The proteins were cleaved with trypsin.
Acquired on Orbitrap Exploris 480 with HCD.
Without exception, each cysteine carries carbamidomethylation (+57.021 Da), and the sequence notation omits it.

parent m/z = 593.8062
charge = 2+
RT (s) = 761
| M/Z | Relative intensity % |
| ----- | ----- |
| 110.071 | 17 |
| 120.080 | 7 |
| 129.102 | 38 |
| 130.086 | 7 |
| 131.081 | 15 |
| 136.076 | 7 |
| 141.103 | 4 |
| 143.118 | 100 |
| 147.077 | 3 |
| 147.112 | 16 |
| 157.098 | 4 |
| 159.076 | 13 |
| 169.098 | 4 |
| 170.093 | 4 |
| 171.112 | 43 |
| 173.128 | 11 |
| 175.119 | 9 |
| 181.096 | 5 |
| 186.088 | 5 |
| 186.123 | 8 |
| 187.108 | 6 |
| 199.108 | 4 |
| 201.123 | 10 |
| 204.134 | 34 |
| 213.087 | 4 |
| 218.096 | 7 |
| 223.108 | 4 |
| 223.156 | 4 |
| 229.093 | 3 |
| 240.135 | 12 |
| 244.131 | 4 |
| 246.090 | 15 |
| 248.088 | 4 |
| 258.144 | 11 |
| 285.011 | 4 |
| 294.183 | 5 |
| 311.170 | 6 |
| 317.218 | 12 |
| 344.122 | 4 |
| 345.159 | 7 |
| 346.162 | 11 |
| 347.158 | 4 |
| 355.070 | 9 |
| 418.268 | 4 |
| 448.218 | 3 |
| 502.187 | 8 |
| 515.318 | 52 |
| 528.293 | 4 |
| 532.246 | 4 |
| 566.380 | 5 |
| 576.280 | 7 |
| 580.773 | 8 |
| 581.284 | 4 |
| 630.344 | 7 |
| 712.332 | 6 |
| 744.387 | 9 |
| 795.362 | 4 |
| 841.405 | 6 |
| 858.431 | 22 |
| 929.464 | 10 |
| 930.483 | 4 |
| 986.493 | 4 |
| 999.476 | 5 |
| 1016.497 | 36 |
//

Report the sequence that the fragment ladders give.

The precursor at m/z 593.8062 with charge 2+ has a neutral mass of 1185.598 Da.

y series, reading in from the C-terminus, initial value water plus a proton (19.018):
y1 147.112: +128.094 = K
y2 204.134: +57.022 = G
y3 317.218: +113.084 = L/I
y4 418.268: +101.050 = T
y5 515.318: +97.050 = P
y6 630.344: +115.026 = D
y7 744.387: +114.043 = N
y8 858.431: +114.044 = N
y9 929.464: +71.033 = A
y10 1016.497: +87.033 = S
From: last y ion; to: whole peptide (MH+); difference: 170.11 = possibly A + V, or G + L/I (order not shown)

Starting from a proton (1.007), the b series reads from the N-terminus:
b2 171.112: +170.105 = possibly A + V, or G + L/I (order not shown)
b3 258.144: +87.032 = S

These singly charged ions give only part of the sequence: (170.105 Da)SANNDPTLGK. Any L could be I.

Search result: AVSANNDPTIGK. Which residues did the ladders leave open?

170.105: AV, 170.106 by calculation
Total: 1185.599 Da calculated, 1185.598 Da from the precursor.

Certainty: near certain
Fragment matches: 143.118 (a2+); 515.318 (y5+); 171.112 (b2+); 129.102 (y1-H2O+); 1016.497 (y10+); 204.134 (y2+); 858.431 (y8+); 147.112 (y1+); 131.081 (internal-SA-CO); 159.076 (internal-SA); 240.135 (b3-H2O+); 317.218 (y3+); 258.144 (b3+); 929.464 (y9+); 744.387 (y7+); 186.123 (y2-H2O+); 130.086 (y1-NH3+); 630.344 (y6+); 187.108 (y2-NH3+); 841.405 (y8-NH3+); 311.170 (b4-H2O+); 999.476 (y10-NH3+); 186.088 (internal-AN); 181.096 (internal-PT-H2O); 199.108 (internal-PT); 344.122 (internal-NND); 213.087 (internal-DP); 418.268 (y4+); 229.093 (internal-NN)